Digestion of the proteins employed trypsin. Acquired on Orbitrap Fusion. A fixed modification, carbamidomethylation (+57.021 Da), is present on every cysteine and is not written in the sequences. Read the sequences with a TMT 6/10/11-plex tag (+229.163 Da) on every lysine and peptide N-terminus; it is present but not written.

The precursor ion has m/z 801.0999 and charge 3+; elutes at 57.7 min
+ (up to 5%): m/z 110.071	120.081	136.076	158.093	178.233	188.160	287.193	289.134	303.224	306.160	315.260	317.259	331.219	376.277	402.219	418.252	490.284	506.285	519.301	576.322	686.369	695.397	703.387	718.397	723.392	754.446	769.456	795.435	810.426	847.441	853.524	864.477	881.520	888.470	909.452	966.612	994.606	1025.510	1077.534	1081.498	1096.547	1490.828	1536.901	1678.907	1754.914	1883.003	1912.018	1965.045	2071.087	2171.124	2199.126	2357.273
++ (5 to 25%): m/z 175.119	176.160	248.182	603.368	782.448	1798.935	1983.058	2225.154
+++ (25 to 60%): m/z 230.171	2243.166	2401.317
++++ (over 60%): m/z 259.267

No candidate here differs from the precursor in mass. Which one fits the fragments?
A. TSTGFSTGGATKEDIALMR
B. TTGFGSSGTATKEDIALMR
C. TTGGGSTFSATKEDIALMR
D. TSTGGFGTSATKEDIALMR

Selected: A, TSTGFSTGGATKEDIALMR. b and y ions that find a matching peak: 21 for A, 13 for B, 13 for C and 17 for D.

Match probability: 99%
Peak identities: 230.171 -> cleaved tag | 1798.935 -> b14 | 603.368 -> y5 | 175.119 -> y1 | 1983.058 -> b16 | 120.081 -> immonium F | 576.322 -> b4 | 723.392 -> b5 | 1912.018 -> b15 | 2071.087 -> y18 | 1883.003 -> y16 | 331.219 -> b1 | 810.426 -> b6 | 303.224 -> a1 | 695.397 -> a5 | 718.397 -> y6 | 418.252 -> b2 | 1678.907 -> y14 | 1965.045 -> b16-H2O | 519.301 -> b3 | 158.093 -> y1-NH3 | 1490.828 -> y12 | 490.284 -> y4 | 795.435 -> parent-NH3+++ | 289.134 -> y2-NH3 | 1025.510 -> b9 | 847.441 -> y7 | 306.160 -> y2 | 703.387 -> TKED internal | 1096.547 -> b10 | 402.219 -> y3-NH3